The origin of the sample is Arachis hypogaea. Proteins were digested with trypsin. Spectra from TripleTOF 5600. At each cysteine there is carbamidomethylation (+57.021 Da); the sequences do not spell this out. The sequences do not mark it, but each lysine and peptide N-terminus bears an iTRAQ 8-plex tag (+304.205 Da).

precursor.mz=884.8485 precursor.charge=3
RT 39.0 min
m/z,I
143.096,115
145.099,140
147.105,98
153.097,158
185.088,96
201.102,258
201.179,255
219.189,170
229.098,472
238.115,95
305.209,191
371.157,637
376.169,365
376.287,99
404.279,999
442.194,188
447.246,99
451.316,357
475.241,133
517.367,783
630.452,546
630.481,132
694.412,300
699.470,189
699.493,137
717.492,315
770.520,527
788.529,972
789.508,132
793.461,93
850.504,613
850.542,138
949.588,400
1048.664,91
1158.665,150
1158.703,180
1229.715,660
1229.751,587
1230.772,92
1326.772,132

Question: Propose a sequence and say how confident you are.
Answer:
1. VIISAPSADAPMFVVGVNEK, probability 99%

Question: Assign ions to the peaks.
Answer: y_1+ (451.316); y_3+ (694.412); y_4+ (793.461); y_5+ (850.504); b_1+ (404.279); b_2+ (517.367); b_3+ (630.452); b_4+ (717.492); b_5+ (788.529); b_9+ (1158.665); b_10+ (1229.715); b_11+ (1326.772); b_4-H2O+ (699.470); b_5-H2O+ (770.520); a_1+ (376.287); int. PSAD (371.157); int. PMF (376.169); int. PSADA (442.194); int. PMFV (475.241)